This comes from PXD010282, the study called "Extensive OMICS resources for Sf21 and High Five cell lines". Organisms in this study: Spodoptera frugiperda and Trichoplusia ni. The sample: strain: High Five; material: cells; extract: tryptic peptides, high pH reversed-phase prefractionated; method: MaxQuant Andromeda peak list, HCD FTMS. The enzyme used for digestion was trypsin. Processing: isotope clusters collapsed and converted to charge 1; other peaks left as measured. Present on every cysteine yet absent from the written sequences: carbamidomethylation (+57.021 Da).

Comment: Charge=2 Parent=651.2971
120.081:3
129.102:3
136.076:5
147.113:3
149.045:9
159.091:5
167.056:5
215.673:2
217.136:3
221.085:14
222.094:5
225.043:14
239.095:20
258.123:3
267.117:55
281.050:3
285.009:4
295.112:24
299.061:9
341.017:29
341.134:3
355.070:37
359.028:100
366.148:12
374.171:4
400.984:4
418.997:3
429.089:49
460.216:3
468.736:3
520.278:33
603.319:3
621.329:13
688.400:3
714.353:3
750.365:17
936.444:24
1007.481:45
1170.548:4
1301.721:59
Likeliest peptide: MYAWETPFEK - 99%
PTMs: none | Theoretical neutral mass: 1300.5798 Da | Matched intensity: 40% | Cleavages seen: 7 of 9 | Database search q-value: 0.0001 | Observed mass: 1300.580 Da
Labelled peaks: imm F = 120.081 | y1-H2O = 129.102 | imm Y = 136.076 | y1 = 147.113 | imm W = 159.091 | a2 = 267.117 | b2 = 295.112 | b3 = 366.148 | internal PFE = 374.171 | y7-NH3²⁺ = 460.216 | y4 = 520.278 | y5-H2O = 603.319 | y5 = 621.329 | y6 = 750.365 | y7 = 936.444 | y8 = 1007.481 | y9 = 1170.548